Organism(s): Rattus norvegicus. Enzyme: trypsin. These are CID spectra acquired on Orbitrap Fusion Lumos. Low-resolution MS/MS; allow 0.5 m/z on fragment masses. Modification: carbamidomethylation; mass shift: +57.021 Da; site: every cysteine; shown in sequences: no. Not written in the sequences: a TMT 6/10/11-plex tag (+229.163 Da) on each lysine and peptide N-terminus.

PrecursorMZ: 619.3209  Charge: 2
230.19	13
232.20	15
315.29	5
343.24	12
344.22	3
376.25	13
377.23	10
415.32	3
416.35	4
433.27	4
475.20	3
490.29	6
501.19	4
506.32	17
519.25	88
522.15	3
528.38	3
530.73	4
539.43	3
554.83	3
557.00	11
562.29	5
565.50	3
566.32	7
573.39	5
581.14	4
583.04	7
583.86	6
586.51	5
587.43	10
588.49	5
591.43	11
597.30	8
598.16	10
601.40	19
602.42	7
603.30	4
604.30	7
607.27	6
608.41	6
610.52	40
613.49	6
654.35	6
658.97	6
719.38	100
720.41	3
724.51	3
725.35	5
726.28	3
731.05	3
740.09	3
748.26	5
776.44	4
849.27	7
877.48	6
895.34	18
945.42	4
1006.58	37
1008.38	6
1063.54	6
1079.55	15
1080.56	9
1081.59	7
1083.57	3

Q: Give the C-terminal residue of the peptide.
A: Arginine, R.

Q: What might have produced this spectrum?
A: {"LFNDGTEGR": 0.99}

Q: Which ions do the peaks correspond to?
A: 232.20 y2; 315.29 a1; 343.24 b1; 490.29 b2; 501.19 y5-H2O; 519.25 y5; 587.43 b3-NH3; 604.30 b3; 610.52 prec-H2O++; 719.38 b4; 720.41 b4 M+1; 748.26 y7; 776.44 b5; 877.48 b6; 895.34 y8; 1006.58 b7; 1063.54 b8

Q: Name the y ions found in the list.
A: y2, y5, y7 and y8.

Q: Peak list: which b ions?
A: b1, b2, b3, b4, b5, b6, b7 and b8.